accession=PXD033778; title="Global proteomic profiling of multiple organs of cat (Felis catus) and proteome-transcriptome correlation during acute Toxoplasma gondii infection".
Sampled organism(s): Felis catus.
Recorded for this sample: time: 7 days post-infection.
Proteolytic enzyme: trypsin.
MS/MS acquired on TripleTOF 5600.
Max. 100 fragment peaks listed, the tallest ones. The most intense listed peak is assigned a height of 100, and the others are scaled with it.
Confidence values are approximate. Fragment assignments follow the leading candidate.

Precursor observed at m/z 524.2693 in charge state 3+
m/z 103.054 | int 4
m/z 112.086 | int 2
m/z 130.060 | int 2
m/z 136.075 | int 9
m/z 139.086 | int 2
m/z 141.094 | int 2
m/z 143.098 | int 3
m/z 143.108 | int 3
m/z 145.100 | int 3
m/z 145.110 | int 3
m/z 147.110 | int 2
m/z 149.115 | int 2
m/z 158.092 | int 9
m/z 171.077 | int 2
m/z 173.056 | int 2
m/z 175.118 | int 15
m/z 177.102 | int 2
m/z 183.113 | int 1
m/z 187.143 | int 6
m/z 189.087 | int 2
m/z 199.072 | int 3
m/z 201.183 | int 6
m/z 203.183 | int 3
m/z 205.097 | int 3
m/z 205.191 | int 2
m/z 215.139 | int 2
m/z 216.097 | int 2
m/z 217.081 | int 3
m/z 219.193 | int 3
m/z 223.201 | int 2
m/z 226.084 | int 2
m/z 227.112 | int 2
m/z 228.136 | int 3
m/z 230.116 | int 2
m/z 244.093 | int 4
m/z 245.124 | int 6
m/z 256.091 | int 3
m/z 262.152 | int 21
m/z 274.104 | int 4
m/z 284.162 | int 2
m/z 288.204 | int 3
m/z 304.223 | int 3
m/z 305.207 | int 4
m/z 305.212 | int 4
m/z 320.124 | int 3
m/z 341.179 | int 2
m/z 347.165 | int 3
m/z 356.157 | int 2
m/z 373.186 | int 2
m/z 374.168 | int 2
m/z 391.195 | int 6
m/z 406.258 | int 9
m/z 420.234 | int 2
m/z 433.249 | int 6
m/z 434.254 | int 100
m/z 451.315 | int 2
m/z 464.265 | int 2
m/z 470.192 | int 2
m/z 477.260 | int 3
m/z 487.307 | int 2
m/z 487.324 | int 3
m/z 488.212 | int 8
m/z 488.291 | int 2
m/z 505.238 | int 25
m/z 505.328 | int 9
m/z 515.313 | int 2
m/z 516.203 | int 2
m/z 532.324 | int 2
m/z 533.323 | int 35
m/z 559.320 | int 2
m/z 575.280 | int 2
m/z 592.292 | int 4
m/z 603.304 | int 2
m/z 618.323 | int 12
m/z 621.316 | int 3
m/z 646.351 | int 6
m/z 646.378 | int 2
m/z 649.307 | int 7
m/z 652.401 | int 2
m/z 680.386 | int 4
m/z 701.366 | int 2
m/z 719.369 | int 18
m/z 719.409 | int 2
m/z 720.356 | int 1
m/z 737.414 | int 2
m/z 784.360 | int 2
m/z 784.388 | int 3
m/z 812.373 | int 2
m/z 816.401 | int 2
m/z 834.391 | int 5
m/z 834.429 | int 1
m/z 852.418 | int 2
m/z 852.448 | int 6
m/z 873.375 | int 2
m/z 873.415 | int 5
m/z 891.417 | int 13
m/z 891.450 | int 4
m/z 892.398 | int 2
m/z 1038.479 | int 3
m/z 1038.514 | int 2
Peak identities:
- 112.086: imm R-17
- 158.092: y1-17
- 173.056: internal GD
- 175.118: y1
- 177.102: internal FG-28
- 187.143: internal TL-28
- 189.087: internal DT-28
- 199.072: internal DT-18
- 205.097: internal FG
- 215.139: internal TL
- 216.097: internal NE-28
- 217.081: internal DT
- 226.084: internal NE-18
- 228.136: internal LN
- 244.093: internal NE
- 245.124: y2-17
- 256.091: internal GDT-18
- 262.152: y2
- 274.104: internal GDT
- 305.212: tag ion
- 320.124: internal FGD
- 373.186: y3-18
- 374.168: y3-17
- 391.195: y3
- 406.258: a1
- 434.254: b1
- 488.212: y4-17
- 505.238: y4
- 505.328: a2
- 515.313: b2-18
- 533.323: b2
- 618.323: y5
- 652.401: a3
- 680.386: b3
- 701.366: y6-18
- 719.369: y6
- 719.409: b4-18
- 737.414: b4
- 816.401: y7-18
- 834.391: y7
- 834.429: b5-18
- 852.448: b5
- 873.415: y8-18
- 891.417: y8
- 1038.479: y9
ID: [iTRAQ8plex]-EVFGDTLNESR
P(correct): 99%
Alternatives: none
Modified residues: an iTRAQ 8-plex tag on the N-terminus | Intensity explained: 71% | Order taken from the database: none